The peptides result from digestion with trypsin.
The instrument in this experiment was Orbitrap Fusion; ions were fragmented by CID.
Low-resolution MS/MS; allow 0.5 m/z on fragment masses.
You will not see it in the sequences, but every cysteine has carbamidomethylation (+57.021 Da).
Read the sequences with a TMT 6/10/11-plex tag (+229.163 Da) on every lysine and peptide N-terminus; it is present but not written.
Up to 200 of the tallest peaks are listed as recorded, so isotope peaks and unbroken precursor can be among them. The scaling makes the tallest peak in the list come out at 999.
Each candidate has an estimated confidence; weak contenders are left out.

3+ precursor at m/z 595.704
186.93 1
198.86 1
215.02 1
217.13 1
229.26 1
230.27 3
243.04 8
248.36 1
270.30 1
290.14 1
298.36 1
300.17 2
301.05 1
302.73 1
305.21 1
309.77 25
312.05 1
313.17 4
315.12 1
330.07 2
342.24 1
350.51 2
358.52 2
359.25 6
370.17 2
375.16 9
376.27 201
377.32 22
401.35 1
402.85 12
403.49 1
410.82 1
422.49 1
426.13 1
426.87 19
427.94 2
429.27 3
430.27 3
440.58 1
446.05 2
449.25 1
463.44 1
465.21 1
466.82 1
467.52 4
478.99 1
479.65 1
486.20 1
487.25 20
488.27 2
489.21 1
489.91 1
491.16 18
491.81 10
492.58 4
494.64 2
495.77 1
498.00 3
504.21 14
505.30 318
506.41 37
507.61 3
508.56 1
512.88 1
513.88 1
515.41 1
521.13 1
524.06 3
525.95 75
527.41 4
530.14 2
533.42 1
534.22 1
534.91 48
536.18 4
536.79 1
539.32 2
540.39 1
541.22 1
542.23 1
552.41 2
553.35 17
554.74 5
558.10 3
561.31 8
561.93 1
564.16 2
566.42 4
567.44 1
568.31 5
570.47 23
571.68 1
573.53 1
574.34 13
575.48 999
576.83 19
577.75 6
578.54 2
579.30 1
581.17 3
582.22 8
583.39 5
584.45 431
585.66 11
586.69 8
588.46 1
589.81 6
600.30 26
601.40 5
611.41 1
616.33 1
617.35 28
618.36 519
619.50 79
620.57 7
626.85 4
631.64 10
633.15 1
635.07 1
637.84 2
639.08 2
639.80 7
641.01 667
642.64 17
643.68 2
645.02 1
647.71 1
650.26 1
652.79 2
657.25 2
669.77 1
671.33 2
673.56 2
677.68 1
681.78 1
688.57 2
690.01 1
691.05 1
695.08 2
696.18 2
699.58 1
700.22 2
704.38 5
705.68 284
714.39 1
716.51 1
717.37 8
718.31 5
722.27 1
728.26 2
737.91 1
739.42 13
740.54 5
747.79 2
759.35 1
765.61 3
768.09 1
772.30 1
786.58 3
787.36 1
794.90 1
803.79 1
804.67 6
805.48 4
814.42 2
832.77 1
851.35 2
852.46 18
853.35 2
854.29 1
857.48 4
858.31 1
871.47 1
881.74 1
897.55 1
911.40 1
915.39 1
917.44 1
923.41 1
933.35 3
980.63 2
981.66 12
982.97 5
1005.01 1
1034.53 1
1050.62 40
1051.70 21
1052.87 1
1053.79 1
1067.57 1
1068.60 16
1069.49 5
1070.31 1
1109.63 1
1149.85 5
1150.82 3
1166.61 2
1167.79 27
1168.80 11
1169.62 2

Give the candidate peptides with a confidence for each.
PLIWIESVIEK [0.99]

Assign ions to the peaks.
376.27: y1; 505.30: y2; 618.36: y3; 309.77: y3^2+; 617.35: y8^2+; 534.91: b7^2+; 1167.79: b8; 584.45: b8^2+; 641.01: b9^2+; 705.68: b10^2+; 487.25: y2-H2O; 600.30: y3-H2O; 1050.62: b7-H2O; 525.95: b7-H2O^2+; 575.48: b8-H2O^2+; 377.32: y1 isotope; 488.27: y2-H2O isotope; 506.41: y2 isotope; 601.40: y3-H2O isotope; 619.50: y3 isotope; 1051.70: b7-H2O isotope; 1168.80: b8 isotope

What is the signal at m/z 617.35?
m/z 617.35 is due to y8^2+, that is, the last 8 residues (WIESVIEK), charge 2+.